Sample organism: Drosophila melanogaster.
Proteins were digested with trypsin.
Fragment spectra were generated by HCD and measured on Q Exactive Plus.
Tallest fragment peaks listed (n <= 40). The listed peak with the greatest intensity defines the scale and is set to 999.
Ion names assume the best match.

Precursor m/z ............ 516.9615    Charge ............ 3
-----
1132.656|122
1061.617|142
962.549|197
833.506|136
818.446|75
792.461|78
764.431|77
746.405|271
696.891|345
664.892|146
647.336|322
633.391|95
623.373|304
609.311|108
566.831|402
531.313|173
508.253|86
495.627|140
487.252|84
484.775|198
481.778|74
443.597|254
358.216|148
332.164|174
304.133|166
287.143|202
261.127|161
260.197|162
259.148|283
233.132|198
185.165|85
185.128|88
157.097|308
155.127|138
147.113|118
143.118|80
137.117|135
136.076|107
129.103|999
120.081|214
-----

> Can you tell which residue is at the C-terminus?
It is lysine (K).

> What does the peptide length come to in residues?
The peptide is 14 residues long.

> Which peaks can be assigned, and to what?
y1 +K(+8) 155.127
y5 633.391
y7 +TV 833.506
y8 +E 962.549
y8(2+) 481.778
y9 +V 1061.617
y9(2+) 531.313
y10 +A 1132.656
y10(2+) 566.831
y11(2+) +L 623.373
y12(2+) +M(ox) 696.891
b2 +GV 157.097
b3 +M(ox) 304.133
y1-H2O 137.117
y6-NH3(2+) 358.216
y12-CH4SO(2+) 664.892
a2 129.103
prec-CH4SO(3+) 495.627
int. LA 185.128
int. M(ox)L-CO 233.132
int. M(ox)L 261.127
int. M(ox)LA 332.164

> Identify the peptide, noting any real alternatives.
#1 GVM(ox)LAVETVK(+8)DNLK(+8) - 0.99

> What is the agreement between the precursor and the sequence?
With a calculated m/z of 516.9594, the error comes to +4.1 ppm.

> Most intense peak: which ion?
The identity of the m/z 129.103 peak is a2: the first 2 residues (GV), charge 1+, minus CO.

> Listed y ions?
y1, y5, y7, y8, y9, y10, y11 and y12.